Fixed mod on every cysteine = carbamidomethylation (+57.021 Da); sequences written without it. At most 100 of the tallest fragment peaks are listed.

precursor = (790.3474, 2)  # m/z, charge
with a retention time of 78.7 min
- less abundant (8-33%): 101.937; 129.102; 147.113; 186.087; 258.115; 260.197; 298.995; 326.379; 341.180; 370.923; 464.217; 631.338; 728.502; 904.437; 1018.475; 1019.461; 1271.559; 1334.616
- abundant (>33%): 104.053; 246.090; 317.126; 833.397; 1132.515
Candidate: MNAMNNASDNAADLK
Certainty: very high
PTMs: none
Formula: C61H102N20O25S2
Precursor error: +2.3 ppm
Matched intensity: 75%
Bond coverage: 9 of 14
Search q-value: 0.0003
Observed mass: 1578.680 Da
Ion assignments: M immonium 104.05, y1-H2O 129.10, y1 147.11, internal-NA 186.09, b2 246.09, y2 260.20, b3 317.13, y6 631.34, y8 833.40, y9 904.44, y10 1018.48, y11 1132.52, y13 1334.62

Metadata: The origin of the sample is Physcomitrium patens. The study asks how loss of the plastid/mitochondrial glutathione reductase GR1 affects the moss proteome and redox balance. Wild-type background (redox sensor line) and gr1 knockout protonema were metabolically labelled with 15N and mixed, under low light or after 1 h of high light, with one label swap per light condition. The sample: material: protonema; treatment: high light; time: 1 h; mixed genotypes: wild type background (plastid roGFP2 sensor line) and gr1 knockout. Enzymatic digestion was performed using trypsin. How were the spectra acquired? On Q Exactive, using HCD.